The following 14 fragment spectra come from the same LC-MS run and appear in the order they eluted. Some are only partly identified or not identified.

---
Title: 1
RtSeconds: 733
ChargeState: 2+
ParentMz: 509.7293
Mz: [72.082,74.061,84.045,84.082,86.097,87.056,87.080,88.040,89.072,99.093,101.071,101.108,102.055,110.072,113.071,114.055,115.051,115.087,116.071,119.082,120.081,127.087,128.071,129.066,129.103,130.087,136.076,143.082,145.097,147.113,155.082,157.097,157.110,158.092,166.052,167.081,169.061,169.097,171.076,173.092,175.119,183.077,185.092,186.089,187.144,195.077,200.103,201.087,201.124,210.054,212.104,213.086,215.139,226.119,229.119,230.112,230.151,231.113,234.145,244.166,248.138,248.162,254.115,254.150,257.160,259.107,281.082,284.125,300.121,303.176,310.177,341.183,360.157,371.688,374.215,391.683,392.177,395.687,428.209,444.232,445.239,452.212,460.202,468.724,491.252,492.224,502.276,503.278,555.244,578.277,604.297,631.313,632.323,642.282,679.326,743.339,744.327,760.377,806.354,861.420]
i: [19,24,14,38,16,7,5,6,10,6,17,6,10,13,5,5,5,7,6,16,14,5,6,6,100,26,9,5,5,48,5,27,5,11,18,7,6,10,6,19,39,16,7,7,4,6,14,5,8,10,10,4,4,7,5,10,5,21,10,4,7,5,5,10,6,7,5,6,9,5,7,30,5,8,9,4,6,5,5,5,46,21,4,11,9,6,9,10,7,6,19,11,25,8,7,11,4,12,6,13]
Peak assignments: y1 (147.113), y2 (234.145), y6 (604.297), y8 (806.354), y9++ (452.212), b2 (115.051), b3 (212.104), y1-H2O (129.103), y1-NH3 (130.087), a2 (87.056), imm. K-NH3 (84.082), imm. D (88.040), imm. K (101.108)
Match: GGPSDPSDASK as its M+1 isotope 0.75; anything else 0.25

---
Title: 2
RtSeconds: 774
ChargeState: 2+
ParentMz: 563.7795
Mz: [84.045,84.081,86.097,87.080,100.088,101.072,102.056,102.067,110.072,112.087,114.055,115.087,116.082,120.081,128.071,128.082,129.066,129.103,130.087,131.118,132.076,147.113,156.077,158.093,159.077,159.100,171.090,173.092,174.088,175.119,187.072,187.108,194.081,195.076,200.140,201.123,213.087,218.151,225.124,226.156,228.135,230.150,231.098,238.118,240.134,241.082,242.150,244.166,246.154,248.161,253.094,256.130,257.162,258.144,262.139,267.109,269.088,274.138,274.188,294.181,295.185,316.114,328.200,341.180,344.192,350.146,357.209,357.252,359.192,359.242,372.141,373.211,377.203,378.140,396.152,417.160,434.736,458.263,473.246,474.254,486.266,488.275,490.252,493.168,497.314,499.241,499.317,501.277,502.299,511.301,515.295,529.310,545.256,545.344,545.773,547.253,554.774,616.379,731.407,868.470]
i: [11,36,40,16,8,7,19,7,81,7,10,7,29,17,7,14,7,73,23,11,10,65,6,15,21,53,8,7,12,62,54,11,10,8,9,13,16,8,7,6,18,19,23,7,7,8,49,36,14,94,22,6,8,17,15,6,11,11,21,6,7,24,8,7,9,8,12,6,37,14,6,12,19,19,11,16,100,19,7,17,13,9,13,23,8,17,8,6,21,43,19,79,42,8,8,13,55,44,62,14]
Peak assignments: y1 (175.119), y2 (246.154), y3 (359.242), y4 (545.344), y5 (616.379), y6 (731.407), y7 (868.470), y7++ (434.736), b3 (396.152), y1-NH3 (158.093), y8-H2O++ (490.252), b2-H2O (241.082), b3-H2O (378.140), b4-H2O (493.168), a1 (102.056), a2 (231.098), precursor-H2O++ (554.774), imm. E-H2O (84.045), imm. L/I (86.097), imm. H (110.072), imm. R-NH3 (112.087)
Match: EEHDAK[Carboxymethyl]IAR 0.75; anything else 0.25

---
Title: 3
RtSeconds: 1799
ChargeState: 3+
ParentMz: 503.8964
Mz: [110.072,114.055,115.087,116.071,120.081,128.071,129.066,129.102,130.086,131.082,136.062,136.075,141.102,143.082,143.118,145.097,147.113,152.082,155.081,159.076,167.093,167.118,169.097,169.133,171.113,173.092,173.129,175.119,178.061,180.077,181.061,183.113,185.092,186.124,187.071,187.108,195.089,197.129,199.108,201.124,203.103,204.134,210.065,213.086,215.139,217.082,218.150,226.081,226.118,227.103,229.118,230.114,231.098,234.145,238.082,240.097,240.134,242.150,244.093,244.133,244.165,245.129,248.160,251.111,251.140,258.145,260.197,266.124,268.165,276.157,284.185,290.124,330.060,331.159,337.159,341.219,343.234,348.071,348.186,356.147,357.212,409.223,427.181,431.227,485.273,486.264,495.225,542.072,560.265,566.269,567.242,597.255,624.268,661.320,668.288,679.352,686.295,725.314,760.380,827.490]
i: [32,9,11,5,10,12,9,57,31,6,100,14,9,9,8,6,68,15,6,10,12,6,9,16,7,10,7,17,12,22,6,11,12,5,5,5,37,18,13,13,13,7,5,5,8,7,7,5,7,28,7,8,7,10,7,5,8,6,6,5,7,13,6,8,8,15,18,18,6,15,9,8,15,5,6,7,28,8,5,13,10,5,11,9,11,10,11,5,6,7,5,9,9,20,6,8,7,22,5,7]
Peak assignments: y1 (147.113), y2 (234.145), y3 (348.186), y4 (495.225), y5 (624.268), y6 (725.314), b2 (227.103), b3 (356.147), b4 (427.181), b7 (686.295), y1-H2O (129.102), y1-NH3 (130.086), y3-NH3 (331.159), y4-CH4SO (431.227), y5-CH4SO (560.265), y6-CH4SO (661.320), y7-CH4SO (760.380), b6-H2O (597.255), b7-H2O (668.288), a2 (199.108), SAV-H2O internal (240.134), SAV internal (258.145)
Match: PEEATSAVTEM[Oxidation]NSK 0.99

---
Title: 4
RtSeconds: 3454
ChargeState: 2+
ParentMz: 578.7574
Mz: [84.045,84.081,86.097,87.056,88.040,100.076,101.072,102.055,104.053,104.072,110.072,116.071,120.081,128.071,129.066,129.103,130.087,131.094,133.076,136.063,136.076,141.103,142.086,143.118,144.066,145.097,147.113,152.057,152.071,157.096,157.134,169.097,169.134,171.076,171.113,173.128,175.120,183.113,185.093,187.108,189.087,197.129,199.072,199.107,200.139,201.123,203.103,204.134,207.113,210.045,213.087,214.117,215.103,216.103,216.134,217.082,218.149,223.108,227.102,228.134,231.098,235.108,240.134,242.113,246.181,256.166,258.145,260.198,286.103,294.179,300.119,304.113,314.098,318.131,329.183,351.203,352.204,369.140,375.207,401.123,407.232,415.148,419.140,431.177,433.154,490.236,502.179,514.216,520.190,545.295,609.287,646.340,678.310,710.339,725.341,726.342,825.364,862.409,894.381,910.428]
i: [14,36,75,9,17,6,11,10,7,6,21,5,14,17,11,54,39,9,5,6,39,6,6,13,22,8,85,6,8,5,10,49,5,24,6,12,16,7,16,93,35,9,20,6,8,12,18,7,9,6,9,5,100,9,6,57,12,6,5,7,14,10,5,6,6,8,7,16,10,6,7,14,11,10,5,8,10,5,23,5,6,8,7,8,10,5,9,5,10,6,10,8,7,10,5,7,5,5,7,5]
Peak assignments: y1 (147.113), y2 (260.198), y6 (726.342), b2 (215.103), b4 (431.177), y1-H2O (129.103), y1-NH3 (130.087), b5-H2O (514.216), a2 (187.108), DTS-H2O internal (286.103), TDT-H2O internal (300.119), DTS internal (304.113), TDT internal (318.131), DTSD internal (419.140), DTDT internal (433.154), imm. K-NH3 (84.081), imm. L/I (86.097), imm. D (88.040), imm. M (104.053)
Match: VDTDTSDM[Dioxidation]LK 0.35; anything else 0.65

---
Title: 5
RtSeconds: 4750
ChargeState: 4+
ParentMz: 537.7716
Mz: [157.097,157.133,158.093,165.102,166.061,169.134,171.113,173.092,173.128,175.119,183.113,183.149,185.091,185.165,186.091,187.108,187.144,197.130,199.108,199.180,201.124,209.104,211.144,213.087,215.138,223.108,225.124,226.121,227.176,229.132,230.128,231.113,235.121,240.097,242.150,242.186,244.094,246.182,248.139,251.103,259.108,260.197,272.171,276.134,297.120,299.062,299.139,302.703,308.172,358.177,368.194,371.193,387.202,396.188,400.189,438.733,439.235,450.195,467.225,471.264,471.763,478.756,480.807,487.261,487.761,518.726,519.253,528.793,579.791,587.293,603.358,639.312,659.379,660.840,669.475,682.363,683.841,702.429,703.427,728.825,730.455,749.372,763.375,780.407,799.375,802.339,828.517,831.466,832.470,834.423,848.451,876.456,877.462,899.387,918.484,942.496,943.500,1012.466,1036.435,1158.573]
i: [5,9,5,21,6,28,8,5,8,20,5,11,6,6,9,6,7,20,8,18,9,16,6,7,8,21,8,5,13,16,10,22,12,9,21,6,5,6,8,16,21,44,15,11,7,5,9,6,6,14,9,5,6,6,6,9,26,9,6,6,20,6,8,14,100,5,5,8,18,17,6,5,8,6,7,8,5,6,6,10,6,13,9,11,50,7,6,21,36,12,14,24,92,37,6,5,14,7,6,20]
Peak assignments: y2 (260.197), y11 (1158.573), y11++ (579.791), y13++ (683.841), b2 (276.134), b5 (519.253), y2-H2O (242.186), y12-H2O++ (639.312), b2-NH3 (259.108), b7-H2O (763.375), a2 (248.139)
Match: QFGVSYVAHPGGSVRDDDIK as its M+1 isotope 0.70; anything else 0.30

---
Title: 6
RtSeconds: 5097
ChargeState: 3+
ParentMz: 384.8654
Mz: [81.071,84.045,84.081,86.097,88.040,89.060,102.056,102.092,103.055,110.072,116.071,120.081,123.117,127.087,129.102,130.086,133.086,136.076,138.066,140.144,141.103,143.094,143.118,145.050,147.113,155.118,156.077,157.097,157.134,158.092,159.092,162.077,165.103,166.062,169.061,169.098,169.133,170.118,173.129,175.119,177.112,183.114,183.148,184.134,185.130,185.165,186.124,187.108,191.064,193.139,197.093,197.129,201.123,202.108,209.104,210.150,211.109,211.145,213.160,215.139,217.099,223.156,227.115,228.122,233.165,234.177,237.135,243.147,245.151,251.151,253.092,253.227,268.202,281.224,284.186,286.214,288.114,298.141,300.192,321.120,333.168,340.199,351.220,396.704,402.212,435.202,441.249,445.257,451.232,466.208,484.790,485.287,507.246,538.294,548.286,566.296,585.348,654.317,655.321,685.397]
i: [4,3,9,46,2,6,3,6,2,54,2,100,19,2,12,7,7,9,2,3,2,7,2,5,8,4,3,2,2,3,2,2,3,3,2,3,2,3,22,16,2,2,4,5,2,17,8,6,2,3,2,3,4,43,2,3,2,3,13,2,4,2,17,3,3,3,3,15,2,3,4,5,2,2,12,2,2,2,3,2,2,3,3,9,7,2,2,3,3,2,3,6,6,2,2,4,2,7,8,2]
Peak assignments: y2 (227.115), y3 (340.199), y4 (441.249), y7++ (396.704), y2-H2O (209.104), VHDV internal (451.232), NVHD internal (466.208), imm. L/I (86.097), imm. D (88.040), imm. H (110.072), imm. F (120.081)
Match: FNVHDVTLHA 0.25; anything else 0.75

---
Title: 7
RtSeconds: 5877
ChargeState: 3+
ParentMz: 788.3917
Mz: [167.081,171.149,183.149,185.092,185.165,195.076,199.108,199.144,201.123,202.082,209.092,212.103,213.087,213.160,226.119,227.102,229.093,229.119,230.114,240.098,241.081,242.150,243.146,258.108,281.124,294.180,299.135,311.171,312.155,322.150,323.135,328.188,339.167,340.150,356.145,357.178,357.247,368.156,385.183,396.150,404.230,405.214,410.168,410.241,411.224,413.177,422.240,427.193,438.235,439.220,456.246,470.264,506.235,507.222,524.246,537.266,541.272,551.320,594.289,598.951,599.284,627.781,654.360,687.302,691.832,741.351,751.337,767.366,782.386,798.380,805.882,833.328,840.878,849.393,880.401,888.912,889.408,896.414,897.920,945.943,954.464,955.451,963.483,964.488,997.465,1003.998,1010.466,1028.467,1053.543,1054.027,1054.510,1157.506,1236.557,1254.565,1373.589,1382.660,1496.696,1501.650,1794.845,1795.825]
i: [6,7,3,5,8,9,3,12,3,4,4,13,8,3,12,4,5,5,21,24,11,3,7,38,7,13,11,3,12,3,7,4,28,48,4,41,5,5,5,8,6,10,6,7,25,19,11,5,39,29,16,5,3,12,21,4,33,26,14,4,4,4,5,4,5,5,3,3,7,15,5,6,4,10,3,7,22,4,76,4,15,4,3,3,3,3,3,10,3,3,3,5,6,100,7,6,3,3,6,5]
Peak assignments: y2 (294.180), y3 (422.240), y4 (537.266), y5 (594.289), y6 (741.351), y7 (798.380), y9 (1028.467), y10 (1157.506), y11 (1254.565), y11++ (627.781), y12 (1382.660), y12++ (691.832), y13 (1496.696), y14++ (805.882), y15++ (849.393), y16 (1794.845), y16++ (897.920), y17++ (954.464), y18++ (1003.998), y19++ (1053.543), b2 (258.108), b3 (357.178), b4 (456.246), y3-H2O (404.230), y3-NH3 (405.214), y9-H2O (1010.466), y11-H2O (1236.557), y15-NH3++ (840.878), y16-H2O++ (888.912), y16-NH3++ (889.408), y17-NH3++ (945.943), b2-H2O (240.098), b2-NH3 (241.081), b3-H2O (339.167), b3-NH3 (340.150), b4-H2O (438.235), b4-NH3 (439.220), b5-H2O (551.320), b9-H2O (963.483), a2 (230.114), precursor-H2O+++ (782.386), PS-H2O internal (167.081), VV-CO internal (171.149), PS internal (185.092), VI-CO internal (185.165), PE-CO internal (199.108), VV internal (199.144), EV-CO internal (201.123), SN internal (202.082), PE-H2O internal (209.092), VI internal (213.160), PE internal (227.102), NN internal (229.093), EV internal (229.119), NK internal (243.146), PSN-H2O internal (281.124), PSN internal (299.135), EVV internal (328.188), PEE internal (356.145), PSNN internal (413.177), PSNNK internal (541.272), b9-H2O M+1 (964.488)
Match: QEVVIPSNNKPEETGFGDQFK 0.99

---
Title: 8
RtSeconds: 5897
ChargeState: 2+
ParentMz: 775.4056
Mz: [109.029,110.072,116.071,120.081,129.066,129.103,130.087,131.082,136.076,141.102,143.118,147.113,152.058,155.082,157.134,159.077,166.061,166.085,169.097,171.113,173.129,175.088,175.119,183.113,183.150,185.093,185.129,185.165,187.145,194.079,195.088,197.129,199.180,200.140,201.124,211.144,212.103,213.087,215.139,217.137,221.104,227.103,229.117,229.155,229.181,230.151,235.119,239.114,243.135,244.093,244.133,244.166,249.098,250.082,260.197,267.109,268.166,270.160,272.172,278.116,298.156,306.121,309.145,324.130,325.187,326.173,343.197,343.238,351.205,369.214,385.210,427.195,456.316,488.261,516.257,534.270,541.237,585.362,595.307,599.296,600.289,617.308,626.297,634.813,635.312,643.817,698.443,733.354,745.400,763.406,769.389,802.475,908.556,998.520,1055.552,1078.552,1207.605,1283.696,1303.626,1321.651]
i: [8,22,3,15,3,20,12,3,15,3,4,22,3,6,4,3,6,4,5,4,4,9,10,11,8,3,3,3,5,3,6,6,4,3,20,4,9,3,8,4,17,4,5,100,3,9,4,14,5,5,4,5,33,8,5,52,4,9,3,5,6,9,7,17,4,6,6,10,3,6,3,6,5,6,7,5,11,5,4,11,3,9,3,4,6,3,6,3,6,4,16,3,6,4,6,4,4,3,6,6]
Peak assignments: y2 (229.155), y3 (343.197), y11 (1283.696), b2 (267.109), b3 (324.130), b5 (534.270), b6 (635.312), b7 (763.406), b9 (1078.552), b10 (1207.605), b11 (1321.651), y2-H2O (211.144), y3-H2O (325.187), y3-NH3 (326.173), y6-H2O (769.389), y8-H2O (998.520), b2-H2O (249.098), b3-H2O (306.121), b5-H2O (516.257), b6-H2O (617.308), b7-H2O (745.400), b10-H2O++ (595.307), b11-H2O (1303.626), a2 (239.114), GP internal (155.082), LT-CO internal (187.145), HG internal (195.088), LT-H2O internal (197.129), NP internal (212.103), LT internal (215.139), TK internal (230.151), IE internal (243.135), EN internal (244.093), GPL internal (268.166), GPLT internal (369.214), imm. H (110.072)
Match: EHGPLTKW[Oxidation]IENPI 0.75; anything else 0.25

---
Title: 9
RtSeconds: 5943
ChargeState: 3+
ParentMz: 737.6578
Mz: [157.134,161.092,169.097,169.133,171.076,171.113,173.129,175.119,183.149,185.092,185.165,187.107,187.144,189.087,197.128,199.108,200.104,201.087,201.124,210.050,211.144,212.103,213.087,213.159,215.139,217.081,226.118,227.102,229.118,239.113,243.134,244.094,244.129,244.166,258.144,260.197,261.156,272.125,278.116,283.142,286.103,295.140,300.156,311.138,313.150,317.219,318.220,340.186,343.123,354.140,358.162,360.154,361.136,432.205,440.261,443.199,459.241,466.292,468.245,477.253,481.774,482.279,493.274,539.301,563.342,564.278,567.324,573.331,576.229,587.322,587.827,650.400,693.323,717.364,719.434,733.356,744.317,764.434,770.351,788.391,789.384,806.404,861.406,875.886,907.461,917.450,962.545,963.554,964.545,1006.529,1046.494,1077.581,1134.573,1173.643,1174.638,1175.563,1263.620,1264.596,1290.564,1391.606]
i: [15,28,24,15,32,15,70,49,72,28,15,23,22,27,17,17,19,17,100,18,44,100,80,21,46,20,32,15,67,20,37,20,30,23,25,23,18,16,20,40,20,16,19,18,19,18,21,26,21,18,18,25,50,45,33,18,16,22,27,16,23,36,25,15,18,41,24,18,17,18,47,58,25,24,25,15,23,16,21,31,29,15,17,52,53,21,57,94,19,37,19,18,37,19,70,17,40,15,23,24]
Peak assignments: y4 (493.274), y6 (717.364), y7 (788.391), y8 (917.450), y9 (1046.494), y11 (1290.564), y12 (1391.606), y15++ (875.886), b2 (189.087), b4 (361.136), y2-NH3 (258.144), b2-H2O (171.076), b3-H2O (286.103), b4-H2O (343.123), a2 (161.092)
Match: STDGVPDFTDEEEASHFAQK as its M+1 isotope 0.90

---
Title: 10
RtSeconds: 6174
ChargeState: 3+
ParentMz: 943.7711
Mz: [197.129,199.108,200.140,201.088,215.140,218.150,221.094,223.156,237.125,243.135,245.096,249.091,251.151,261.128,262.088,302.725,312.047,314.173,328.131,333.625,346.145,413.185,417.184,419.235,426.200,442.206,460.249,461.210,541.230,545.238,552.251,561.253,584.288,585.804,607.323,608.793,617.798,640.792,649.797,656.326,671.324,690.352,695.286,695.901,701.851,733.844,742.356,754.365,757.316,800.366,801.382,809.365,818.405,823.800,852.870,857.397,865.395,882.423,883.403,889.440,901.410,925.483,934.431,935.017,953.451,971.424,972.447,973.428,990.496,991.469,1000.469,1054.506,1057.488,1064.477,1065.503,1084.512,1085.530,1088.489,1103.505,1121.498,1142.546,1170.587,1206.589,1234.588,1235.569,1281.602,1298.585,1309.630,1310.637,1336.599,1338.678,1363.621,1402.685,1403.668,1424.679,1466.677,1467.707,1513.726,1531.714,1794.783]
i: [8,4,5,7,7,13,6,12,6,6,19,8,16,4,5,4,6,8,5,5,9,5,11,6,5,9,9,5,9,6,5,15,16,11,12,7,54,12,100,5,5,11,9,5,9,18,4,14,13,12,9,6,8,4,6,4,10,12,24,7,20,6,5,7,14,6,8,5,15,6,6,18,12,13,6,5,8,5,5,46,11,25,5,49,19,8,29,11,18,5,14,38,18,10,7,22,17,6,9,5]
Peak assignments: y2 (218.150), y5 (460.249), y6 (607.323), y12 (1298.585), y12++ (649.797), y14 (1466.677), y14++ (733.844), b2 (251.151), b5 (584.288), b6 (671.324), b7 (800.366), b8 (901.410), b9 (1064.477), b10 (1121.498), b10++ (561.253), b11 (1234.588), b11++ (617.798), b12 (1363.621), b14 (1531.714), y2-H2O (200.140), y12-H2O++ (640.792), b4-H2O (419.235), b8-H2O++ (442.206), b10-H2O++ (552.251), b11-CH4SO (1170.587), b11-H2O++ (608.793), b14-CH4SO (1467.707), b14-H2O (1513.726), b18-H2O++ (973.428), a2 (223.156), a11 (1206.589), LE-CO internal (215.140), YG internal (221.094), LE internal (243.135)
Match: HISVM[Oxidation]SETYGLEPAPM[Dioxidation]TAQMFGNAAK 0.45; HISVM[Oxidation]SETYGLEPAPMTAQM[Dioxidation]FGNAAK 0.45
Same sequence; the site is what is uncertain.

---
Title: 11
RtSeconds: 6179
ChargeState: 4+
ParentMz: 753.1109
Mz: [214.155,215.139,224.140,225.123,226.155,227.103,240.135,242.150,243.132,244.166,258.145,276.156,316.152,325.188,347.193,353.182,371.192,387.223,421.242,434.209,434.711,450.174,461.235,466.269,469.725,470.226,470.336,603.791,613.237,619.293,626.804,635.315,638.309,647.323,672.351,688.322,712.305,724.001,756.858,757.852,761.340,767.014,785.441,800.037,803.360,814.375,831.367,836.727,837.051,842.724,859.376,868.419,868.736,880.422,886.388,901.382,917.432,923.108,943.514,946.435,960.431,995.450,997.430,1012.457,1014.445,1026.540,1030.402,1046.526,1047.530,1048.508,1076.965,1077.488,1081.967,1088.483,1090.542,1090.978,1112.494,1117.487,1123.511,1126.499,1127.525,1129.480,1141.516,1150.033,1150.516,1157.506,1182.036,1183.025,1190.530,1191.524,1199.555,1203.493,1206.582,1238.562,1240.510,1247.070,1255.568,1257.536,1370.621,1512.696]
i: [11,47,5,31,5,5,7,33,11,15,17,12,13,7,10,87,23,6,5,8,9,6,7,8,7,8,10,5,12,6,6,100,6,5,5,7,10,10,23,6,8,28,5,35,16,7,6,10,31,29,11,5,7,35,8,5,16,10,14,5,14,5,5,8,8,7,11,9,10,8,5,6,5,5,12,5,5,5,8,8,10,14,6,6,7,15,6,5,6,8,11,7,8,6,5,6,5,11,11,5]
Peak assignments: y2 (276.156), y3 (347.193), y4 (461.235), y8 (1012.457), y10++ (635.315), y13 (1512.696), y13++ (756.858), y14++ (814.375), y18+++ (724.001), y19++ (1150.033), y19+++ (767.014), y20++ (1199.555), y20+++ (800.037), y21+++ (842.724), y22+++ (880.422), y23+++ (923.108), b2 (243.132), b3 (371.192), y2-H2O (258.145), y8-NH3 (995.450), y10-NH3++ (626.804), y18-NH3++ (1076.965), y19-NH3++ (1141.516), y20-H2O++ (1190.530), b2-H2O (225.123), b3-H2O (353.182), b4-H2O (466.269), a2 (215.139), LQ-CO internal (214.155), LQ internal (242.150)
Match: ELQLQVEEEQRN[Deamidated]GADTREQFFNAEK 0.90

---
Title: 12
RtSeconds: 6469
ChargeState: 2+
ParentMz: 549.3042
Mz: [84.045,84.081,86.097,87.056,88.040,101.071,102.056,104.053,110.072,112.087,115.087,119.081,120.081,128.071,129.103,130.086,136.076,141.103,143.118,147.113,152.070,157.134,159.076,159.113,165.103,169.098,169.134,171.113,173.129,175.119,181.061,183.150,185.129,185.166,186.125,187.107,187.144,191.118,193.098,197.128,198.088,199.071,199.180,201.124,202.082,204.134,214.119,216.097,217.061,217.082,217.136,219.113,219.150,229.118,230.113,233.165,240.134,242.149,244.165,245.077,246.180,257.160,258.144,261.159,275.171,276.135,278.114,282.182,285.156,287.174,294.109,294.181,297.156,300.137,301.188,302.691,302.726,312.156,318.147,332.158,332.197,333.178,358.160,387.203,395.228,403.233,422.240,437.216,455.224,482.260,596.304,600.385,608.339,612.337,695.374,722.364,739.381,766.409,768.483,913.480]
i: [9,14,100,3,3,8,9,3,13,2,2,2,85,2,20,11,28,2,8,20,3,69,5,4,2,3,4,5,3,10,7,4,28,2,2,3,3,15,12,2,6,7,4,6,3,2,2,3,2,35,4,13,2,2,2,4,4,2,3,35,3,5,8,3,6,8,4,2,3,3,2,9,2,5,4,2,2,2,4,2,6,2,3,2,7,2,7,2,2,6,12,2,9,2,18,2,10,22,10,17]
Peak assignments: y1 (147.113), y2 (294.181), y3 (395.228), y4 (482.260), y5 (596.304), y6 (695.374), y7 (766.409), y8 (913.480), b2 (185.129), b3 (332.197), b4 (403.233), y1-H2O (129.103), y1-NH3 (130.086), a2 (157.134), AV-CO internal (143.118), AV internal (171.113), VN-CO internal (186.125), FA-CO internal (191.118), NS internal (202.082), VN internal (214.119), FA internal (219.113), LF-CO internal (233.165), LF internal (261.159), AVN internal (285.156), imm. K-NH3 (84.081), imm. L/I (86.097), imm. N (87.056), imm. F (120.081)
Match: ALFAVNSTFK 0.99

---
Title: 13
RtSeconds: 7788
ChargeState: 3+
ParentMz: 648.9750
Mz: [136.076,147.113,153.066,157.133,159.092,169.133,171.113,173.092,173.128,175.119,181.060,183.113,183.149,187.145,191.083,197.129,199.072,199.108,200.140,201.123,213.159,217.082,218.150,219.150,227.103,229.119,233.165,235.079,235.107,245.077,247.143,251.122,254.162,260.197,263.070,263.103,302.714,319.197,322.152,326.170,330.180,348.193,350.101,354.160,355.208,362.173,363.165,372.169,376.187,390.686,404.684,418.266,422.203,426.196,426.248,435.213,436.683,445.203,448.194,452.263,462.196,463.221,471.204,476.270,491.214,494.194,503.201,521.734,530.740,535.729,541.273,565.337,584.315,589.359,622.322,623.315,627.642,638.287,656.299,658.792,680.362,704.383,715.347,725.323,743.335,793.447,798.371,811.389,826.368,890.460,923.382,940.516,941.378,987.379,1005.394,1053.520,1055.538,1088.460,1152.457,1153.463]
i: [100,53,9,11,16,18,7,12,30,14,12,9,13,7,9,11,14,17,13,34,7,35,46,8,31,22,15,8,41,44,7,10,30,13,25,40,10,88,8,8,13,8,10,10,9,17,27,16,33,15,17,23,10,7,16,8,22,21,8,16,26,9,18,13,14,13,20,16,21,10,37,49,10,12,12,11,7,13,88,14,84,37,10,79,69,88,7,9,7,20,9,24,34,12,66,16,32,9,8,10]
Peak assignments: y1 (147.113), y2 (218.150), y3 (319.197), y4 (418.266), y5 (565.337), y6 (680.362), y7 (793.447), y8 (940.516), y9 (1055.538), b2 (254.162), b3 (355.208), b4 (426.248), b5 (541.273), b6 (656.299), b7 (743.335), b7++ (372.169), b9 (1005.394), b9++ (503.201), b10 (1152.457), y2-H2O (200.140), y2-NH3 (201.123), b6-H2O (638.287), b7-H2O (725.323), b7-H2O++ (363.165), b8-CH4SO (826.368), b8-H2O++ (436.683), b9-H2O (987.379), b9-H2O++ (494.194), b10-CH4SO (1088.460), precursor-CH4SO+++ (627.642), PT-CO internal (171.113), TA internal (173.092), PT internal (199.108), FV-CO internal (219.150), LD internal (229.119), DF-CO internal (235.107), FV internal (247.143), M[Oxidation]D internal (263.070), DF internal (263.103), FVT-H2O internal (330.180), FVT internal (348.193), DSM[Oxidation] internal (350.101), DFV internal (362.173), DFL internal (376.187), DFVT internal (463.221), DFLD internal (491.214), b10 M+1 (1153.463)
Match: RPTADDSM[Oxidation]DFLDFVTAK 0.99

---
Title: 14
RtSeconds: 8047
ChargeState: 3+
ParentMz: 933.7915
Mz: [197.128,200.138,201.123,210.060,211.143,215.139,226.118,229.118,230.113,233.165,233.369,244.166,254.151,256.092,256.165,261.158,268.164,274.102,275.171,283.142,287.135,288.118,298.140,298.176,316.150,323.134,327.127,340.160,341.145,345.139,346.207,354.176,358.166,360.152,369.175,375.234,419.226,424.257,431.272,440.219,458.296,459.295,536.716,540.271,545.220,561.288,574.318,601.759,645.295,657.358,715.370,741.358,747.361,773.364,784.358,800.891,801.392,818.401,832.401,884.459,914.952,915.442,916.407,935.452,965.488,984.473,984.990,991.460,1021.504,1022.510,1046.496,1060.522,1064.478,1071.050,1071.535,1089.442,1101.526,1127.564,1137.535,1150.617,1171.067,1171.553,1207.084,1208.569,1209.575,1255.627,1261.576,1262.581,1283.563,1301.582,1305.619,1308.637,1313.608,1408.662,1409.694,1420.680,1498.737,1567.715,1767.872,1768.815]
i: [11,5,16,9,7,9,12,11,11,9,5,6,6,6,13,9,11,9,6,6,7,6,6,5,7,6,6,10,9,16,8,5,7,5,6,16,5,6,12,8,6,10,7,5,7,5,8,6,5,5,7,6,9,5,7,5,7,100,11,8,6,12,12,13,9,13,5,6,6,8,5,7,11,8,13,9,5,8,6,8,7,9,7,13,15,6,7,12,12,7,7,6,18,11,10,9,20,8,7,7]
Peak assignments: y3 (431.272), y6 (747.361), y8 (935.452), y9 (1064.478), y11 (1305.619), y12 (1420.680), y13 (1567.715), y13++ (784.358), y15 (1767.872), y17++ (984.473), y20++ (1127.564), y21++ (1171.067), b2 (229.118), b3 (316.150), y9-H2O (1046.496), y14-NH3++ (832.401), b3-H2O (298.140), b4-H2O (369.175), b5-H2O (440.219), b12-NH3 (1101.526), a2 (201.123), SAA internal (230.113), DSA-H2O internal (256.092), DSA internal (274.102), SQA internal (287.135), DSAA internal (345.139)
Match: IDSAASSQASLSIFDQLESTSNDQRK as its M+1 isotope 0.99

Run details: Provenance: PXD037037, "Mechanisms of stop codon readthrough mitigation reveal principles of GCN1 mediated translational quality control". Species in the dataset: Caenorhabditis elegans and Homo sapiens. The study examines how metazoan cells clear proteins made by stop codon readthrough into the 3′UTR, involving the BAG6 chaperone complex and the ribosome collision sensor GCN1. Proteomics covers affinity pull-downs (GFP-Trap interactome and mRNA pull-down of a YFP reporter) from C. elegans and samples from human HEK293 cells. enzyme=trypsin. The instrument in this experiment was Q Exactive HF; ions were fragmented by HCD.